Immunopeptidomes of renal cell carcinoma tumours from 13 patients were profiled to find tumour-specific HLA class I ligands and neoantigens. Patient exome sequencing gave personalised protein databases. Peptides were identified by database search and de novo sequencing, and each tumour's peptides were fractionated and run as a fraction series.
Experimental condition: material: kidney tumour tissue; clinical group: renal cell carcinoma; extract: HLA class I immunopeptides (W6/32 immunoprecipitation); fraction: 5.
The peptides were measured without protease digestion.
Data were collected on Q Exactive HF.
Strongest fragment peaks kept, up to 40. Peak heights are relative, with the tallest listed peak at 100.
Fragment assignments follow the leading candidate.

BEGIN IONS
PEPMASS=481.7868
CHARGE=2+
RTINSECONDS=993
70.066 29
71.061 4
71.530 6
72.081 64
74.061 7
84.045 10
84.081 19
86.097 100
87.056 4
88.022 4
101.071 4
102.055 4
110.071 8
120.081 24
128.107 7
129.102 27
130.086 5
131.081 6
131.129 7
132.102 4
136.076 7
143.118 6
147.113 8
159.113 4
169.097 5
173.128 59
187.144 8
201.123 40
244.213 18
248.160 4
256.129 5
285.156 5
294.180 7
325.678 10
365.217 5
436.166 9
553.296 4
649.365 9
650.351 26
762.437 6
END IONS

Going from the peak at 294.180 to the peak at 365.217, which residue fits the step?
Observed 71.037, residue mass 71.037, matched to alanine (A).

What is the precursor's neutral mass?
961.559 Da, i.e. (m/z − 1.00728) × 2.

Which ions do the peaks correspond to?
| m/z | ion |
|---|---|
| 147.11 | y1 |
| 294.18 | y2 |
| 365.22 | y3 |
| 649.37 | y6 |
| 201.12 | b2 |
| 129.10 | y1-18 |
| 130.09 | y1-17 |
| 173.13 | a2 |
| 285.16 | ING internal |
| 72.08 | imm V |
| 74.06 | imm T |
| 84.08 | imm K-17 |
| 86.10 | imm L/I |
| 87.06 | imm N |
| 120.08 | imm F |

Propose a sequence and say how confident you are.
1) VTINGLAFK (0.95)
2) SLIQNLFK (0.05)